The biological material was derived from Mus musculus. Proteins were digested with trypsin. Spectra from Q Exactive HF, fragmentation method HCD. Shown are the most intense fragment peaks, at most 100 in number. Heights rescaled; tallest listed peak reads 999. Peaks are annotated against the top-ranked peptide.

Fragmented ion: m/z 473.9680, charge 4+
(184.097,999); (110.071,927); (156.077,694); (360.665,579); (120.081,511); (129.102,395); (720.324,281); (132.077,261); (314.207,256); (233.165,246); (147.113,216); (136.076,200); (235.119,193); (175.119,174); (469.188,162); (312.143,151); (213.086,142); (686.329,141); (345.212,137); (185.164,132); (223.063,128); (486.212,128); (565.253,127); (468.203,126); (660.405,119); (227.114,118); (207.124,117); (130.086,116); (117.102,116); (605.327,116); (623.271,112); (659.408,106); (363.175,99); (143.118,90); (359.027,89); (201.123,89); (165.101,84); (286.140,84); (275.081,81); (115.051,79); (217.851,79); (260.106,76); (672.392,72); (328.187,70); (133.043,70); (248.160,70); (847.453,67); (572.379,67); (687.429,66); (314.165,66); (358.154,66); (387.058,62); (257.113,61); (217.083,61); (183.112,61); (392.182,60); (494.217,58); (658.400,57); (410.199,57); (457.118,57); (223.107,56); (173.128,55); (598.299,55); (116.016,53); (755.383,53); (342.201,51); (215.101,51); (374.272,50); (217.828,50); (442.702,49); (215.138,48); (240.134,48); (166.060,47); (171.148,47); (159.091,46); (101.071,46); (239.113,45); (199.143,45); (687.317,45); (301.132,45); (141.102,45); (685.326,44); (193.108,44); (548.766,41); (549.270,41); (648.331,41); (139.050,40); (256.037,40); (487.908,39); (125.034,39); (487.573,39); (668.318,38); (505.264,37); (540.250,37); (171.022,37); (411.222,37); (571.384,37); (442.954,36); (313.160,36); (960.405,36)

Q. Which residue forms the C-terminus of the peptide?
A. H, that is, histidine.

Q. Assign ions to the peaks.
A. y1 +H = 156.077, y2 +A = 227.114, y3 +M = 358.154, y4 +Q = 486.212, y5 +H = 623.271, y6 +P = 720.324, y6^2+ = 360.665, y7^2+ +V = 410.199, y11^3+ = 487.573, b2 +NC[Carbamidomethyl] = 275.081, y4-H2O = 468.203, y4-NH3 = 469.188, internal-PHQ = 363.175, internal-PHQM = 494.217, internal-YK[Succinyl]L = 505.264, internal-PHQMA = 565.253, immonium Q = 101.071, immonium H = 110.071, immonium C(cam) = 133.043, immonium Y = 136.076, y11^3+ 13C = 487.908

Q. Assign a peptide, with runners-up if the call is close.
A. NC[Carbamidomethyl]GTHYK[Succinyl]LVPHQMAH
Conf.: 90%
Also possible: -

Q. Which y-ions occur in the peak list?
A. y1, y2, y3, y4, y5, y6, y7 and y11.